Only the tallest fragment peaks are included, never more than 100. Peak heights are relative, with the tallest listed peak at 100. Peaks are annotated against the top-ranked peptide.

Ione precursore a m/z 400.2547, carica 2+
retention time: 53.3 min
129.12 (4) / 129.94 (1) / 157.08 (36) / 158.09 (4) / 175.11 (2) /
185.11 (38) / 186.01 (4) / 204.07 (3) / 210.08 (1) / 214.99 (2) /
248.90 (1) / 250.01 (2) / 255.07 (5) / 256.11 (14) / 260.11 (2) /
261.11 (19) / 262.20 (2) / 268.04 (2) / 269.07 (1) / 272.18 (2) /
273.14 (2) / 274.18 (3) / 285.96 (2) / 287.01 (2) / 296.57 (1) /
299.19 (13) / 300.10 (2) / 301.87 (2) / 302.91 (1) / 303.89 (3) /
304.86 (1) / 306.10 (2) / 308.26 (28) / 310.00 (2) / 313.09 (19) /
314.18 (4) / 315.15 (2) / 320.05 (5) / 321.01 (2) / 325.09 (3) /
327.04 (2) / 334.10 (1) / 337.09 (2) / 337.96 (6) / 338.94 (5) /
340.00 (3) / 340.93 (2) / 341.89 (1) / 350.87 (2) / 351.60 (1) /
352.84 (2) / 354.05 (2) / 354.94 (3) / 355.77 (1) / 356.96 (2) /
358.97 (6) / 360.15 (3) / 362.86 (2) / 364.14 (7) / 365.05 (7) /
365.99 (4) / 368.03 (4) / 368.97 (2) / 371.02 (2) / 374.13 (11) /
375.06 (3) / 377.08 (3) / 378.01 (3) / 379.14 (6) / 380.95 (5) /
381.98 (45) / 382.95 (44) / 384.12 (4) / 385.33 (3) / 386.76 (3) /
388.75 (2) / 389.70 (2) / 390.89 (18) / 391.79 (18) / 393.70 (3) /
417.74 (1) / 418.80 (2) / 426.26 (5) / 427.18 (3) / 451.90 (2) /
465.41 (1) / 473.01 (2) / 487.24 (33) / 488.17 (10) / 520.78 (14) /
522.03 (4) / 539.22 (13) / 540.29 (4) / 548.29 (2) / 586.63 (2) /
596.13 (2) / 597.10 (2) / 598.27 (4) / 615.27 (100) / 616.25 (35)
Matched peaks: 204.07 y2 | 261.11 y3 | 374.13 y4 | 487.24 y5 | 615.27 y6 | 308.26 y6++ | 185.11 b2 | 313.09 b3 | 426.26 b4 | 539.22 b5 | 598.27 y6-NH3 | 157.08 a2 | 375.06 y4 13C | 488.17 y5 13C | 540.29 b5 13C | 616.25 y6 13C
Proposed peptide: AIQILGGK [almost certain, 99%]
Formula: C36H66N10O10
Matched intensity: 49%
Bond coverage: 5 of 7
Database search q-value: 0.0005
Neutral mass: 798.495 Da

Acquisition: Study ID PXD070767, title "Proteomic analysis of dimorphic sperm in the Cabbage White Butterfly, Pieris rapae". Material from Pieris rapae rapae was analysed. Sperm from ejaculatory duct separated by panning in PBS with protease inhibitor, pelleted; tryptic peptides on 50 cm PepMap C18, 240 min gradient, Orbitrap Fusion Lumos DDA positive mode, CID MS2; label-free quantification in Proteome Discoverer 2.4. Conditions of this sample: health: wild-caught adult male. The proteins underwent trypsin digestion. Instrument = Orbitrap Fusion Lumos; fragmentation = CID. Low-resolution MS/MS; allow 0.5 m/z on fragment masses.